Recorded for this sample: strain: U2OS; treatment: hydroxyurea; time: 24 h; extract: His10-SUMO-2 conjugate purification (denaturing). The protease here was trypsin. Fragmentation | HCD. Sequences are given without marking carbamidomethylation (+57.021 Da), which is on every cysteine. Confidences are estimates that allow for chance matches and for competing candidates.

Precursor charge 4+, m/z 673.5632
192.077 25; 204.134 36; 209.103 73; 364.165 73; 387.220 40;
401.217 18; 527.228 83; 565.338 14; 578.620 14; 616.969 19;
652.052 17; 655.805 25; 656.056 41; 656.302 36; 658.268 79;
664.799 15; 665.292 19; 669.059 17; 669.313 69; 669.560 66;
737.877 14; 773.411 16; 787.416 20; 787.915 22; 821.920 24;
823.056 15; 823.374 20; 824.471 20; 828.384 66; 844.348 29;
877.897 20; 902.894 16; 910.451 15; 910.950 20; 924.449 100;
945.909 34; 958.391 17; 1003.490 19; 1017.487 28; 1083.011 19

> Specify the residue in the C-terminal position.
Residue: lysine (K).

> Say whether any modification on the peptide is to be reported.
No, none to report.

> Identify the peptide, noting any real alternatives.
AHLRWHSGERPFVCNWMYCGK - 0.99

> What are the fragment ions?
204.134 -> y2 | 209.103 -> b2 | 364.165 -> y3 | 401.217 -> b6++ | 527.228 -> y4 | 578.620 -> b14+++ | 655.805 -> y20++++ | 656.056 -> y20++++ M+1 | 656.302 -> y20++++ M+2 | 658.268 -> y5 | 669.059 -> p-H2O++++ | 669.313 -> p-NH3++++ | 669.560 -> p-NH3++++ M+1 | 737.877 -> b12++ | 787.416 -> b13++ | 787.915 -> b13++ M+1 | 828.384 -> y19+++ | 844.348 -> y6 | 924.449 -> b15++ | 945.909 -> y15++ | 958.391 -> y7 | 1017.487 -> b16++ | 1083.011 -> b17++